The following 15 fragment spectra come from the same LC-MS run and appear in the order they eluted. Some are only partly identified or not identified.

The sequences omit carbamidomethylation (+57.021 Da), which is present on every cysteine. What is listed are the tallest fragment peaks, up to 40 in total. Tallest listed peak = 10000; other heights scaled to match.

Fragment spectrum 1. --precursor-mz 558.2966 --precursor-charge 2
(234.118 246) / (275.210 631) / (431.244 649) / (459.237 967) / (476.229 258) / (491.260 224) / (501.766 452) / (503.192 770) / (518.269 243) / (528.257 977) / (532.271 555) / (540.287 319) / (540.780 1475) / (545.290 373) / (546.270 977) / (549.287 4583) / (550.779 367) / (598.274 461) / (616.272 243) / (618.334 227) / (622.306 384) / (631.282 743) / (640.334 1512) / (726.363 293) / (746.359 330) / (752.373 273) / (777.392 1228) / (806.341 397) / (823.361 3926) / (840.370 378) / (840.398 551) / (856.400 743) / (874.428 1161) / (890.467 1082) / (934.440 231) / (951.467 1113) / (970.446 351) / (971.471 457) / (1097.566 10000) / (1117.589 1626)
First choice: QPLHSYDKK
ID confidence: fairly confident
Other possibilities: none
Annotation:
y2: 275.210
b4-NH3: 459.237
internal HSYD: 503.192
b5-H2O: 545.290
b5-NH3: 546.270
precursor-H2O++: 549.287
y5: 640.334
b6: 726.363
y6: 777.392
y7: 890.467
b8-H2O: 951.467

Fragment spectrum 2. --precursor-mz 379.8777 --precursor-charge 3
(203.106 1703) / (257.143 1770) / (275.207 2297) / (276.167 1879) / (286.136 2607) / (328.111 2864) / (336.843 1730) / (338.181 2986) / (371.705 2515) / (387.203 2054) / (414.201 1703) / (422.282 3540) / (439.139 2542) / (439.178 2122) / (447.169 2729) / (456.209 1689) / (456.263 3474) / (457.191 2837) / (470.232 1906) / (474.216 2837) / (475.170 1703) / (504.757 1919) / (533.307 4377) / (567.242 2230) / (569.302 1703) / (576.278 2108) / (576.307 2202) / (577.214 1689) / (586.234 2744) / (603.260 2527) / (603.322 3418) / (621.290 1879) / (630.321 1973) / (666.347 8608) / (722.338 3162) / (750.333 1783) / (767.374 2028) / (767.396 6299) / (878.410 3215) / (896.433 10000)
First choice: IKETDEFKK
ID confidence: confident
Other possibilities: none
Annotation:
y2: 275.207
y4++: 276.167
y3: 422.282
internal ETDE: 475.170
y4-H2O: 533.307
b5-H2O: 569.302
y5: 666.347
y6: 767.396
y7-H2O: 878.410
y7: 896.433

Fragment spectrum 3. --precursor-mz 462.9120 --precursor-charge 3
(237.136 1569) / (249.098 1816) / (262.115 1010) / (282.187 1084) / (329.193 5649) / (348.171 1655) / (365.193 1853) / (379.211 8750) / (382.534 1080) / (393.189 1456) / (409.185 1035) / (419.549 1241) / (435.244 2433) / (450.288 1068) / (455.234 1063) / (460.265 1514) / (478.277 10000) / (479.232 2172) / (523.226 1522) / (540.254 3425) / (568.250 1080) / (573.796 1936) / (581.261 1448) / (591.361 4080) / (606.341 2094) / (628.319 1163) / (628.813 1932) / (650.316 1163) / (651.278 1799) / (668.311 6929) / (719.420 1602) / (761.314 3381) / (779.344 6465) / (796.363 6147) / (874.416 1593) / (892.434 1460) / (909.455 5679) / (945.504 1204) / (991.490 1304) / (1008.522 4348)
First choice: HLQVLDLCFNK
ID confidence: tentative
Other possibilities: none
Annotation:
b3: 379.211
y7++: 455.234
b4-H2O: 460.265
b4: 478.277
y4: 568.250
b5: 591.361
y6-NH3: 779.344
y6: 796.363
y7-NH3: 892.434
y7: 909.455
y8-NH3: 991.490
y8: 1008.522

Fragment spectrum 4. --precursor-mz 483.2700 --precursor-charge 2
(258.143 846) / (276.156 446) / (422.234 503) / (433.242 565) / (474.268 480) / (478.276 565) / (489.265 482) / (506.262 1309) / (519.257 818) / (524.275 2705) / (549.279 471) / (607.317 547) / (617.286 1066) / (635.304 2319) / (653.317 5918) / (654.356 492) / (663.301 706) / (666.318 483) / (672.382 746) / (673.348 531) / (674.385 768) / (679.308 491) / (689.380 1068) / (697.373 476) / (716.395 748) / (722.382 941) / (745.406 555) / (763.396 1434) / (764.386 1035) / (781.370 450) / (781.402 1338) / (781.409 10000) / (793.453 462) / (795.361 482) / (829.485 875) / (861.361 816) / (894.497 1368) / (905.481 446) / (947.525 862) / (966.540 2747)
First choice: ALKETFEK
ID confidence: fairly confident
Other possibilities: none
Annotation:
y2-H2O: 258.143
y2: 276.156
precursor-H2O++: 474.268
y4-H2O: 506.262
y4: 524.275
y5-H2O: 635.304
y5: 653.317
y6-H2O: 763.396
y6-NH3: 764.386
y6: 781.409
y7: 894.497
Likely interfering peptide: HINIVQDK (2+), giving b4 478.276, y4 489.265, y6 716.395, y7 829.485

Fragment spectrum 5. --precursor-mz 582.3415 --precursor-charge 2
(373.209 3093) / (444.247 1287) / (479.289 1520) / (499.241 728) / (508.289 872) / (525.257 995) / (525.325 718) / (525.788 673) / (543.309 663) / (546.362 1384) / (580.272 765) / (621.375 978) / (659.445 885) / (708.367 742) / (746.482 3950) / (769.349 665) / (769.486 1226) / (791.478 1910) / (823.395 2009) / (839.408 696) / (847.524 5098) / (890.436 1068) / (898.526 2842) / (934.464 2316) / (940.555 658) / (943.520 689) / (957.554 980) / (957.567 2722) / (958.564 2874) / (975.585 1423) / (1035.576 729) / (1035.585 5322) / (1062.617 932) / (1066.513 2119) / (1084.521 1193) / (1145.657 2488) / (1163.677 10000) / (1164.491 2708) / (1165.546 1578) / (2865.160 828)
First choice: KHEILIAPDK
ID confidence: fairly confident
Other possibilities: none
Annotation:
b4: 508.289
y5: 543.309
b5: 621.375
y7: 769.486
y8: 898.526
y9: 1035.585
precursor: 1163.677

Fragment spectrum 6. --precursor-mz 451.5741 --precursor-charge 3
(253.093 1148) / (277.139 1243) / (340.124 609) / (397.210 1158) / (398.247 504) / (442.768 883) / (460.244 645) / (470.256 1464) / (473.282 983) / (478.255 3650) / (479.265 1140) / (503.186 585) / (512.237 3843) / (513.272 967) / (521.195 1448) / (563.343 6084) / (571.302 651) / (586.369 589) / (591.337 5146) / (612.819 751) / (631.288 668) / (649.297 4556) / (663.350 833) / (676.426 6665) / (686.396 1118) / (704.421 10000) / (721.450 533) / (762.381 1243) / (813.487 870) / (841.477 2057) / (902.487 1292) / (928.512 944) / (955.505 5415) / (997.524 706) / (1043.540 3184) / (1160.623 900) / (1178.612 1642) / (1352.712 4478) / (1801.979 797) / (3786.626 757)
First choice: HRPSIIHDSYK
ID confidence: fairly confident
Other possibilities: none
Annotation:
internal HD: 253.093
b2-NH3: 277.139
internal HDS: 340.124
y3: 397.210
b4-H2O: 460.244
b4: 478.255
internal IIHD: 479.265
y4: 512.237
b9-H2O++: 513.272
a5: 563.343
b5: 591.337
y5-H2O: 631.288
y5: 649.297
internal PSIIHD: 663.350
a6: 676.426
b6: 704.421
y6: 762.381
a7: 813.487
b7: 841.477
b9: 1043.540
precursor: 1352.712

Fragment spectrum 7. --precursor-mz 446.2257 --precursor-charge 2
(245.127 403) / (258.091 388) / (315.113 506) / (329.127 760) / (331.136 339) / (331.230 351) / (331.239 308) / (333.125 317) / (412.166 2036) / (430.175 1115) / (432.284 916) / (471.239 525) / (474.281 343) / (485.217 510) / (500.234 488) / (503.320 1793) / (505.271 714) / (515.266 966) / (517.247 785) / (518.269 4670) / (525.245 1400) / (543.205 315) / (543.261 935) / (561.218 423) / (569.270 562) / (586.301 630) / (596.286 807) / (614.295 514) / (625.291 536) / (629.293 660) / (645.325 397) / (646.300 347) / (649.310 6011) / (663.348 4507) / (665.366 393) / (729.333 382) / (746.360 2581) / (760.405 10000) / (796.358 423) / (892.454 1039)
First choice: MPCATIAK
ID confidence: fairly confident
Other possibilities: none
Annotation:
internal CAT-H2O: 315.113
internal PCA: 329.127
internal CAT: 333.125
internal PCAT: 430.175
y4: 432.284
y5: 503.320
b5-H2O: 543.205
internal PCATI: 543.261
b5: 561.218
internal PCATIA: 614.295
y6: 663.348
y7: 760.405

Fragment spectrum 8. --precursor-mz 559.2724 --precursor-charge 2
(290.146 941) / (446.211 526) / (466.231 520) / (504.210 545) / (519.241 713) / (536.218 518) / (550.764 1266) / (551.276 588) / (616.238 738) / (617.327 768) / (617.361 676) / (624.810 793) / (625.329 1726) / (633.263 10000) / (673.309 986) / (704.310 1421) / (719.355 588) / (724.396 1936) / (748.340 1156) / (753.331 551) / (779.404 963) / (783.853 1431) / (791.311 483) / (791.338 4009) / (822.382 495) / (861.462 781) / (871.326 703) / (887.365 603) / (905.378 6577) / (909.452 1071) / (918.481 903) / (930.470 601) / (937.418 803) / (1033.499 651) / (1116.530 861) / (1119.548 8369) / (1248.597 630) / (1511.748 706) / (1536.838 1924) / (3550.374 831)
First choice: VINSAPMDDR
ID confidence: confident
Other possibilities: none
Annotation:
y2: 290.146
y4: 536.218
precursor-NH3++: 550.764
y5-NH3: 616.238
y5: 633.263
y6: 704.310
y7: 791.338
y8-H2O: 887.365
y8: 905.378

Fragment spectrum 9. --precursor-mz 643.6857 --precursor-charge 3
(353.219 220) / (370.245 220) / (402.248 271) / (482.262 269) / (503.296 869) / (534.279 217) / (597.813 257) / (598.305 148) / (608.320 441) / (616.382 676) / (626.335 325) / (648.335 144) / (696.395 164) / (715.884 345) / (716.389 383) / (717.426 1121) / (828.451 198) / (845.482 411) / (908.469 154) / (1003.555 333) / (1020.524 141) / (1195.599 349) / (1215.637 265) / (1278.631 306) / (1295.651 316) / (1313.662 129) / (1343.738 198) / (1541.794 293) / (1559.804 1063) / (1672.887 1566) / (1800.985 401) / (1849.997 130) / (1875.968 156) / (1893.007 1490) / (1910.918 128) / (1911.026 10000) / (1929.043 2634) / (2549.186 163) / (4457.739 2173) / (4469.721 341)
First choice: QKIESKPDGTQTLTINR
ID confidence: confident
Other possibilities: none
Annotation:
b3-NH3: 353.219
b3: 370.245
y3: 402.248
b4-NH3: 482.262
y4: 503.296
b11-H2O++: 597.813
b11-NH3++: 598.305
y11++: 608.320
y5: 616.382
b12-H2O++: 648.335
y13++: 715.884
y13++ M+1: 716.389
y6: 717.426
y7-NH3: 828.451
y7: 845.482
y9: 1003.555
b11-NH3: 1195.599
y11: 1215.637
b12-H2O: 1295.651
b12: 1313.662
y12: 1343.738
y14-H2O: 1541.794
y14: 1559.804
y15: 1672.887
y16: 1800.985
precursor: 1929.043

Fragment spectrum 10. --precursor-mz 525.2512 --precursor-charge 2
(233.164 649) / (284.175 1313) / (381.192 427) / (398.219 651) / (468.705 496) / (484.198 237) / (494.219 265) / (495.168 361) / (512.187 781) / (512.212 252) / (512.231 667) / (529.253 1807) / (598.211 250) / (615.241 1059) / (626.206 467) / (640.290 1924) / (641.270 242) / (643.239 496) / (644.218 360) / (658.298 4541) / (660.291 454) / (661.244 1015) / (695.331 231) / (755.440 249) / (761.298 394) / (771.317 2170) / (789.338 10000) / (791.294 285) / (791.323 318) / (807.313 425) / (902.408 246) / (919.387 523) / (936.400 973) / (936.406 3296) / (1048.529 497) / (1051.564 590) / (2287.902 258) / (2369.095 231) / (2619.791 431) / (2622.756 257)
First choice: LFMEMNHK
ID confidence: confident
Other possibilities: none
Annotation:
a2: 233.164
y2: 284.175
y3-NH3: 381.192
y3: 398.219
y7++: 468.705
y4-NH3: 512.231
y4: 529.253
y5-H2O: 640.290
y5-NH3: 641.270
y5: 658.298
y6-H2O: 771.317
y6: 789.338
y7-NH3: 919.387
y7: 936.406

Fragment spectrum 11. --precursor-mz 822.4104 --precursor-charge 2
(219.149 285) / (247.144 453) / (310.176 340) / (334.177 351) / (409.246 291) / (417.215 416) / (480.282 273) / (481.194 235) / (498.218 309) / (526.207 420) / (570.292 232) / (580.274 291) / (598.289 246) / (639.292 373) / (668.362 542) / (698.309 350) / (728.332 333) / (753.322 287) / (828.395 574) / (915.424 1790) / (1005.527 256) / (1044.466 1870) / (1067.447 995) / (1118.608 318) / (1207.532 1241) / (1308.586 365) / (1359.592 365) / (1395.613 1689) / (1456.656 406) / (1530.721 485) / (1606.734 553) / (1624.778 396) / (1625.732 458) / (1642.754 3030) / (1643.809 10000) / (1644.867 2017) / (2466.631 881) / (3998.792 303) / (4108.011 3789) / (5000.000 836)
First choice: LCDHIDNTQSLSLK
ID confidence: tentative
Other possibilities: none
Annotation:
b4: 526.207
b5: 639.292
y9: 1005.527
y10: 1118.608
y13: 1530.721
precursor: 1643.809
Likely interfering peptide: FVSTYESCSTAVYK (2+), giving b2 247.144, y2 310.176, b3 334.177, y3 409.246, y4 480.282, b5 598.289, y6 668.362, y7 828.395, y8 915.424, y9 1044.466, y10 1207.532, y12 1395.613

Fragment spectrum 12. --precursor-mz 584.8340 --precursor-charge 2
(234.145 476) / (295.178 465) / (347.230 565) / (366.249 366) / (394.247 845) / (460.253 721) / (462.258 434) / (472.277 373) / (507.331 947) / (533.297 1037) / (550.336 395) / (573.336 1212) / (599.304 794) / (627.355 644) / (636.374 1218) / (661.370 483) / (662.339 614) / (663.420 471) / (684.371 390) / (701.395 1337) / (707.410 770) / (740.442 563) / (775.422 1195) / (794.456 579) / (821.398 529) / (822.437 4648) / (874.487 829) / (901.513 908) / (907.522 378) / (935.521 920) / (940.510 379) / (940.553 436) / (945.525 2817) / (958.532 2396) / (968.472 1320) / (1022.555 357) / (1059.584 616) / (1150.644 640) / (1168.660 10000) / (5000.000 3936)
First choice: IPLPNTADLSK
ID confidence: fairly confident
Other possibilities: none
Annotation:
y2: 234.145
y3: 347.230
y4: 462.258
y5: 533.297
b6: 636.374
b7: 707.410
b8: 822.437
a9: 907.522
b9: 935.521
y9-H2O: 940.510
y9: 958.532
b10: 1022.555
precursor: 1168.660

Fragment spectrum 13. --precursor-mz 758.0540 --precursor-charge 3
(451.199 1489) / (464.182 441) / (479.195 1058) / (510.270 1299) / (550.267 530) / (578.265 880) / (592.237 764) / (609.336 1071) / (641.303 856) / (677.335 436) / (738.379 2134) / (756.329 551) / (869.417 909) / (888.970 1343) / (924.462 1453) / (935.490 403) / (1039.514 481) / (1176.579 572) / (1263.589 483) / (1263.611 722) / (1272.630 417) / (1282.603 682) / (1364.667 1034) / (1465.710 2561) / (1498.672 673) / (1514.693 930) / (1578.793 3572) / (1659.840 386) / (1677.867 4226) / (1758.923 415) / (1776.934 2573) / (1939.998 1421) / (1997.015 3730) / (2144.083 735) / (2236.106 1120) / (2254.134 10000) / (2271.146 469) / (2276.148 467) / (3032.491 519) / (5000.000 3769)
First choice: QFGYVVLTTSHGILDHEEAR
ID confidence: confident
Other possibilities: none
Annotation:
b4-NH3: 479.195
b5-NH3: 578.265
y5: 641.303
b6-NH3: 677.335
y6: 756.329
y7: 869.417
y16++: 888.970
y9: 1039.514
y10: 1176.579
y11: 1263.611
y12: 1364.667
y13: 1465.710
y14: 1578.793
y15-H2O: 1659.840
y15: 1677.867
y16-H2O: 1758.923
y16: 1776.934
y17: 1939.998
y18: 1997.015
y19: 2144.083

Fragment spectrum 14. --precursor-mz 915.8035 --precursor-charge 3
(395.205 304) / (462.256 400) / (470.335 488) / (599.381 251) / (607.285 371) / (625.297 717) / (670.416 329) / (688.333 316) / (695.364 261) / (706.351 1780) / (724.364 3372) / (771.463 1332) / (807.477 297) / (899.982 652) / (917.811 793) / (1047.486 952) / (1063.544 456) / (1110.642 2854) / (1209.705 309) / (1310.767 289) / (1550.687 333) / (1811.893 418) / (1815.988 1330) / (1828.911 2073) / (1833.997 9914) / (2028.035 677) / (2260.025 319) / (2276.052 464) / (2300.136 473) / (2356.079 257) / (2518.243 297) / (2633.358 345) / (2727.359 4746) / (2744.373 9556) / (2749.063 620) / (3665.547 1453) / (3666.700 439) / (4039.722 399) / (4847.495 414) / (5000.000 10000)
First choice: QVAFHEAGHAVCGWFLQHAEPILK
ID confidence: fairly confident
Other possibilities: none
Annotation:
y4: 470.335
y5: 599.381
y6: 670.416
y7: 807.477
b14: 1550.687
b20: 2276.052
y20: 2300.136
b21-NH3: 2356.079
y22: 2518.243

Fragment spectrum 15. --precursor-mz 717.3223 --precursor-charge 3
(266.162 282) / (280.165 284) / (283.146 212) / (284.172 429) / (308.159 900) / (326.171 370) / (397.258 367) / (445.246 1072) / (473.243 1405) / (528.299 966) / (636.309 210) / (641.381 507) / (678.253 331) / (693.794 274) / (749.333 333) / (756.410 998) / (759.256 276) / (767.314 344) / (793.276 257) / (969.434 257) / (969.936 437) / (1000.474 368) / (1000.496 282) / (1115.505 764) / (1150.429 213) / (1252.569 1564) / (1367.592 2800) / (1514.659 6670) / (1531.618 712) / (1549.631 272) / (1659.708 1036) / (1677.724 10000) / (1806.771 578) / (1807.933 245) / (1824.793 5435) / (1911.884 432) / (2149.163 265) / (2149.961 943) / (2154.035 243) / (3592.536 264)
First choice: [Gln->pyro-Glu]-QTLFYFDHDDEDIMLHK
ID confidence: confident
Other possibilities: none
Annotation:
y2-H2O: 266.162
y2: 284.172
b3-H2O: 308.159
b3: 326.171
y3: 397.258
a4: 445.246
b4: 473.243
y4: 528.299
b5: 636.309
y5: 641.381
y6: 756.410
y15++: 969.434
y15++ M+1: 969.936
y8: 1000.474
y9: 1115.505
y10: 1252.569
y11: 1367.592
y12: 1514.659
y13-H2O: 1659.708
y13: 1677.724
y14-H2O: 1806.771
y14: 1824.793
precursor: 2149.961

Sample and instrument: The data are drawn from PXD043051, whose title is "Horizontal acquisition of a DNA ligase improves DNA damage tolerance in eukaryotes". Sampled organism(s): Adineta vaga. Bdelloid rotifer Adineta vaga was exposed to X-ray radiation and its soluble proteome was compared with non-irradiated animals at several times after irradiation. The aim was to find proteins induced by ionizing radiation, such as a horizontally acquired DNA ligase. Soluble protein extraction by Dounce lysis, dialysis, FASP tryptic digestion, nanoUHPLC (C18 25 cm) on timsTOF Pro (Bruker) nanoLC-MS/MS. Digested with trypsin. Recorded on timsTOF Pro.